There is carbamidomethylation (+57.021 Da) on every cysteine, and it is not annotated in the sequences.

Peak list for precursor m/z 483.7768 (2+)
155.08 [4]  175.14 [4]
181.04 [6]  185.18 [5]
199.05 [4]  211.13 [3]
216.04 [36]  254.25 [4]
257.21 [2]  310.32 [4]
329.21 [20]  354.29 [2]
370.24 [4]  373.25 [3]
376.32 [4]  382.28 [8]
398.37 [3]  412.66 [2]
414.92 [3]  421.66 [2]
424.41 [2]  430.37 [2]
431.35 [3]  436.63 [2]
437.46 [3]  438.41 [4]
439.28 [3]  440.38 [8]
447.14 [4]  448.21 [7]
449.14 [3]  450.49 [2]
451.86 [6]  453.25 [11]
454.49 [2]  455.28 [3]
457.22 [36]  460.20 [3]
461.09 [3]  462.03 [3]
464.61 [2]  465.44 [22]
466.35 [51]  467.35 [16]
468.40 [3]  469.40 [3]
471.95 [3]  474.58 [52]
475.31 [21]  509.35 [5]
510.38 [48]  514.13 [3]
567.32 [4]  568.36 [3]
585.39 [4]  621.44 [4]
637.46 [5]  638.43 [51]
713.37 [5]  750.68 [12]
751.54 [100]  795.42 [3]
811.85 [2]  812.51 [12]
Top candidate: SQLQGAQVK[Label:13C(6)15N(2)]
Estimated probability: 99%
Modifications: a heavy SILAC label on K9
Calculated mass: 965.5385 Da
Precursor error: +0.5 ppm
Matched intensity: 62%
Backbone bonds with an ion: 7 of 8
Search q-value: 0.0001
Protein match: UDP-N-acetylglucosamine 1-carboxyvinyltransferase 1 (murA1, Q931H5)
Taxon: Staphylococcus aureus
Fragment matches:
155.08 [4] [y1]  175.14 [4] [?]
181.04 [6] [?]  185.18 [5] [?]
199.05 [4] [b2-NH3]  211.13 [3] [?]
216.04 [36] [b2]  254.25 [4] [y2]
257.21 [2] [?]  310.32 [4] [?]
329.21 [20] [b3]  354.29 [2] [?]
370.24 [4] [?]  373.25 [3] [?]
376.32 [4] [?]  382.28 [8] [y3]
398.37 [3] [?]  412.66 [2] [?]
414.92 [3] [?]  421.66 [2] [?]
424.41 [2] [?]  430.37 [2] [?]
431.35 [3] [?]  436.63 [2] [?]
437.46 [3] [?]  438.41 [4] [?]
439.28 [3] [?]  440.38 [8] [y8++ or b4-NH3]
447.14 [4] [?]  448.21 [7] [?]
449.14 [3] [?]  450.49 [2] [?]
451.86 [6] [?]  453.25 [11] [y4]
454.49 [2] [?]  455.28 [3] [?]
457.22 [36] [b4]  460.20 [3] [?]
461.09 [3] [?]  462.03 [3] [?]
464.61 [2] [?]  465.44 [22] [?]
466.35 [51] [?]  467.35 [16] [?]
468.40 [3] [?]  469.40 [3] [?]
471.95 [3] [?]  474.58 [52] [p-H2O++]
475.31 [21] [?]  509.35 [5] [?]
510.38 [48] [y5]  514.13 [3] [?]
567.32 [4] [b6-H2O]  568.36 [3] [?]
585.39 [4] [b6]  621.44 [4] [y6-NH3]
637.46 [5] [?]  638.43 [51] [y6]
713.37 [5] [b7]  750.68 [12] [?]
751.54 [100] [y7]  795.42 [3] [b8-NH3]
811.85 [2] [?]  812.51 [12] [b8]

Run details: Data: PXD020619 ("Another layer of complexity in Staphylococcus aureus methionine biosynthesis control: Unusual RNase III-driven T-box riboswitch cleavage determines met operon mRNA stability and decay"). organism=Staphylococcus aureus subsp. aureus str. Newman. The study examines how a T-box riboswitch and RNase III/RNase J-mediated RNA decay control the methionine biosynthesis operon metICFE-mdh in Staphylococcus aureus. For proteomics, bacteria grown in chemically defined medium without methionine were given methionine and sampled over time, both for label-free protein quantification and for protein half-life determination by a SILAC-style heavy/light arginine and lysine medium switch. Protease used: trypsin. Precursor fragmentation: CID. The fragment scans are low resolution (about ±0.5 m/z).